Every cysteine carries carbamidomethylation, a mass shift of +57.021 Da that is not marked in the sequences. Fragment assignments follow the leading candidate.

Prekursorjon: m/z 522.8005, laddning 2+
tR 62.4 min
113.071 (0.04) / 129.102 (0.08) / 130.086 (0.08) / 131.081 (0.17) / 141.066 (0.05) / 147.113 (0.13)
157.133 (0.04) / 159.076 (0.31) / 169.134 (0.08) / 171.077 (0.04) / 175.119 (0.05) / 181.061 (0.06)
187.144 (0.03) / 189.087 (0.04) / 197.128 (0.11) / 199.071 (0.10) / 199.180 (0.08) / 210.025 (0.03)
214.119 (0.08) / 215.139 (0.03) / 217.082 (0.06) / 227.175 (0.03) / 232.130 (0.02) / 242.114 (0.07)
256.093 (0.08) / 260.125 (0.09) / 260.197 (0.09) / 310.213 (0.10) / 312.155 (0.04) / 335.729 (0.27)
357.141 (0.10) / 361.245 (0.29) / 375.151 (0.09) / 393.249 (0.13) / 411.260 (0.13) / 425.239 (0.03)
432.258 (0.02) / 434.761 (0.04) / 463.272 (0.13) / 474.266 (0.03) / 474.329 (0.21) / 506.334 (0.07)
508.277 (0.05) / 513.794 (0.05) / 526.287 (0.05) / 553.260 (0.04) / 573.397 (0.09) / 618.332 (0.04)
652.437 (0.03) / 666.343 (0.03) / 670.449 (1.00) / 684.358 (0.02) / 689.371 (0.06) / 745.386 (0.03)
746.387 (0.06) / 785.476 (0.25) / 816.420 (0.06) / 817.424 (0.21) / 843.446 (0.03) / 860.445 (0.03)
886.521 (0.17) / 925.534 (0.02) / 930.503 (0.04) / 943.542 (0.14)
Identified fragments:
129.102,y(1)-H2O
130.086,y(1)-NH3
131.081,a(2)
141.066,b(2)-H2O
147.113,y(1)
159.076,b(2)
169.134,internal PV-CO
187.144,internal IT-CO
189.087,internal TD-CO
197.128,internal PV
199.071,internal TD-H2O
215.139,internal IT
217.082,internal TD
232.130,a(3)
242.114,b(3)-H2O
260.125,b(3)
260.197,y(2)
310.213,internal PVI
312.155,internal DPV
335.729,y(6)^2
357.141,b(4)-H2O
361.245,y(3)
375.151,b(4)
411.260,internal PVIT
425.239,internal DPVI
434.761,y(8)-H2O^2
463.272,y(9)-H2O^2
474.329,y(4)
513.794,precursor-H2O^2
553.260,b(6)-H2O
573.397,y(5)
652.437,y(6)-H2O
666.343,b(7)-H2O
670.449,y(6)
684.358,b(7)
785.476,y(7)
886.521,y(8)
925.534,y(9)-H2O
943.542,y(9)
Top candidate: TGTDPVITLK (very high, 99%)
PTMs: none; Formula: C46H81N11O16; Calculated monoisotopic mass: 1043.5863 Da; Precursor error: +0.2 ppm; Backbone bonds with an ion: 9 of 9; Organism: Mycobacterium tuberculosis; Observed mass: 1043.586 Da

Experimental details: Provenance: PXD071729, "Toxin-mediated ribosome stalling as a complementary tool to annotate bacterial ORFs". The origin of the sample is Mycobacterium tuberculosis H37Rv. The enzyme used for digestion was trypsin. Measurements were performed with Orbitrap Eclipse as the instrument.